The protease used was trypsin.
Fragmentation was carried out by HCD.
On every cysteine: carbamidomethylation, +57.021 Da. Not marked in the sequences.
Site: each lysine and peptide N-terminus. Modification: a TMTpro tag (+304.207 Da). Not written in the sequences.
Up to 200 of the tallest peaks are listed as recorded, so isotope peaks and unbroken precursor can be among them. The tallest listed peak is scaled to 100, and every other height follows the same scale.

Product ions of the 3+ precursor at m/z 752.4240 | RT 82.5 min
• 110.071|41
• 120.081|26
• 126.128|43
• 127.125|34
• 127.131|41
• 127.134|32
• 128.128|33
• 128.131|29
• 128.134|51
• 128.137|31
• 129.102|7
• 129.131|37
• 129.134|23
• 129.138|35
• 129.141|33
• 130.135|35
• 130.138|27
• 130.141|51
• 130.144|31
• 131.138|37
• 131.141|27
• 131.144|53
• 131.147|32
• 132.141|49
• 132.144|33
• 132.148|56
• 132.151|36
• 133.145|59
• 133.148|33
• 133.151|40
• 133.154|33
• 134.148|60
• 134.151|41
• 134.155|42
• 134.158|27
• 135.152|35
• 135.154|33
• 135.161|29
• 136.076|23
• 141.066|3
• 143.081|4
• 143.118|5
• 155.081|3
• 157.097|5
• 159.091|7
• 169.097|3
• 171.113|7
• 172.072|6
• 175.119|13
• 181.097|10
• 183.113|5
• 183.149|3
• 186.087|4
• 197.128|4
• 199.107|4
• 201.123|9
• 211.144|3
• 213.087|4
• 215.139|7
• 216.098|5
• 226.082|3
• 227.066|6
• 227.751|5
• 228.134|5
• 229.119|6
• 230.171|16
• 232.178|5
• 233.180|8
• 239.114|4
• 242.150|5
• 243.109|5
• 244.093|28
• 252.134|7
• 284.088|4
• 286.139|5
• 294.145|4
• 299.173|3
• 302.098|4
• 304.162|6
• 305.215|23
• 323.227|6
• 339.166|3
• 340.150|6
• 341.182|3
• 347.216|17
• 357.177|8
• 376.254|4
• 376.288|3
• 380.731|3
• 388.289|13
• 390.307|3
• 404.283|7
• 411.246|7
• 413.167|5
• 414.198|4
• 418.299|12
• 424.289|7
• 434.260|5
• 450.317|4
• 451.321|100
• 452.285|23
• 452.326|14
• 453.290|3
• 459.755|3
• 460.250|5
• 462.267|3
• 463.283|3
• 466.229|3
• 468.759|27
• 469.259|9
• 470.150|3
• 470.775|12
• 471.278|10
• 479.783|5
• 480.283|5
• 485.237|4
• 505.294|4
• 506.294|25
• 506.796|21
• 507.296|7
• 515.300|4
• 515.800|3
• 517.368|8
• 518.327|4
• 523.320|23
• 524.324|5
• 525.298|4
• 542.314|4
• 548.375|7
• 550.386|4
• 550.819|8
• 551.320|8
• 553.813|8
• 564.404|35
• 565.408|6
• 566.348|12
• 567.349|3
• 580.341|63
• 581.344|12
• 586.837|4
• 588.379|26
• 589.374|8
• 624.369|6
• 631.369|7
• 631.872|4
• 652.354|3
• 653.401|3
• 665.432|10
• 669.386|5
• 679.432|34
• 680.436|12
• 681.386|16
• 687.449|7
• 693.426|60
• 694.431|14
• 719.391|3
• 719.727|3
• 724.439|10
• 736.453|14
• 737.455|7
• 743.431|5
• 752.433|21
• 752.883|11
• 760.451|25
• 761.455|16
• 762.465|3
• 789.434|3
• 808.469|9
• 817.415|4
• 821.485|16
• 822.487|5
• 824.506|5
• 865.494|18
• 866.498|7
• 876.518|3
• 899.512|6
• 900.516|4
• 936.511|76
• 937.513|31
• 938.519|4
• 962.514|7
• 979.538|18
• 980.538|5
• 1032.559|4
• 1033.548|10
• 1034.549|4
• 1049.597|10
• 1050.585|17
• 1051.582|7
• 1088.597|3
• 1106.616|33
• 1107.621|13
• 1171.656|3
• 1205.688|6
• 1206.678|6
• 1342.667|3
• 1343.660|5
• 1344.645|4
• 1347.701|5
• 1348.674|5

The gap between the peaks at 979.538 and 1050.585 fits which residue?
Delta = 71.047; match: alanine (A) (residue mass 71.037).

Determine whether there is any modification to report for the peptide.
No, none to report.

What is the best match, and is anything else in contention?
FAGLQDLGVANGEDLK (confidence 99%)

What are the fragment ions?
y1 (451.321), y2 (564.404), y3 (679.432), y4 (808.469), y5 (865.494), y6 (979.538), y7 (1050.585), b1 (452.285), b2 (523.320), b3 (580.341), b4 (693.426), b5 (821.485), b6 (936.511), b7 (1049.597), b8 (1106.616), b9 (1205.688), y6-NH3 (962.514), y7-NH3 (1033.548), b8-H2O (1088.597), a1 (424.289), a4 (665.432), int(GV-CO) (129.102), int(GL-CO) (143.118), int(GV) (157.097), int(GL) (171.113), int(NG) (172.072), int(AN) (186.087), int(DL-CO) (201.123), int(QD-CO) (216.098), int(GVA) (228.134), int(DL) (229.119), int(LQ) (242.150), int(ANG) (243.109), int(QD) (244.093), int(GED-H2O) (284.088), int(DLG) (286.139), int(GLQ) (299.173), int(GED) (302.098), int(LQD) (357.177), int(GLQD) (414.198), imm. F (120.081), tag ion (305.215), reporter (126.128), reporter (127.125), reporter (127.131), reporter (127.134), reporter (128.128), reporter (128.131), reporter (128.134), reporter (128.137), reporter (129.131), reporter (129.134), reporter (129.138), reporter (129.141), reporter (130.135), reporter (130.138), reporter (130.141), reporter (130.144), reporter (131.138), reporter (131.141), reporter (131.144), reporter (131.147), reporter (132.141), reporter (132.144), reporter (132.148), reporter (132.151), reporter (133.145), reporter (133.148), reporter (133.151), reporter (133.154), reporter (134.148), reporter (134.151), reporter (134.155), reporter (134.158), reporter (135.152), reporter (135.154), reporter (135.161), y1 isotope (452.326), b1 isotope (453.290), b2 isotope (524.324), y2 isotope (565.408), b3 isotope (581.344), y3 isotope (680.436), b4 isotope (694.431), b5 isotope (822.487), y5 isotope (866.498), b6 isotope (937.513), b6 2nd isotope (938.519), y6 isotope (980.538), y7-NH3 isotope (1034.549), y7 isotope (1051.582), b8 isotope (1107.621)

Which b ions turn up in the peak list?
b1, b2, b3, b4, b5, b6, b7, b8 and b9.

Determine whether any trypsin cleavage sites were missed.
Count: 0.

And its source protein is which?
Negative elongation factor B (NELFB, Q8WX92), residues 2 to 17.

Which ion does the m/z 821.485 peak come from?
Peak m/z 821.485 -> b5: the first 5 residues (FAGLQ), charge 1+.